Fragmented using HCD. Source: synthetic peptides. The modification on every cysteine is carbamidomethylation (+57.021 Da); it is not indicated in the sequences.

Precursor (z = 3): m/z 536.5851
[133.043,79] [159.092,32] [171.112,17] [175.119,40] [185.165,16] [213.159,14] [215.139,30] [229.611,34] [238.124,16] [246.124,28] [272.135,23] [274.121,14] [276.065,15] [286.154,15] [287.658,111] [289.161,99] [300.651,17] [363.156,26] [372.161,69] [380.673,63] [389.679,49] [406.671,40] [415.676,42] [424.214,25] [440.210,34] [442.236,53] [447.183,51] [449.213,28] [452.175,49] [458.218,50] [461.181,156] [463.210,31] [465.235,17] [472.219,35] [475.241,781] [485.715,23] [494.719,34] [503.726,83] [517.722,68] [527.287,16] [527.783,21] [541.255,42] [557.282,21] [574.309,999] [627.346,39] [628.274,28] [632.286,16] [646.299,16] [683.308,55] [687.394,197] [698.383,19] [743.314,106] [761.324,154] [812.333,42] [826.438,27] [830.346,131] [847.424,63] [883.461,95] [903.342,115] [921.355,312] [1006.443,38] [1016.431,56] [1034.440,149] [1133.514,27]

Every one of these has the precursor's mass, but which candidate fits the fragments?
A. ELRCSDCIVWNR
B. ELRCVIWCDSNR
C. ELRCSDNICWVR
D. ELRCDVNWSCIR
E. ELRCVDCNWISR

A
Looking at matched b and y ions, we get 17 for A, 3 for B, 6 for C, 2 for D and 2 for E.

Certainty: 99%
Fragment matches: 574.309 = y4; 475.241 = y3; 921.355 = b7; 687.394 = y5; 461.181 = b7++; 761.324 = b6; 1034.440 = b8; 903.342 = b7-H2O; 287.658 = y4++; 743.314 = b6-H2O; 289.161 = y2; 133.043 = imm(C(cam)); 372.161 = b6-H2O++; 517.722 = b8++; 847.424 = y6; 1016.431 = b8-H2O; 683.308 = y10++; 458.218 = y3-NH3; 452.175 = b7-H2O++; 541.255 = b4-H2O; 175.119 = y1; 1006.443 = a8; 229.611 = y3-NH3++; 159.092 = imm(W); 215.139 = a2; 1133.514 = b9; 424.214 = y6++; 272.135 = y2-NH3; 557.282 = y4-NH3; 238.124 = y3++; 185.165 = internal IV-CO; 646.299 = b5; 276.065 = internal DC; 286.154 = internal VW; 213.159 = internal IV; 274.121 = internal CI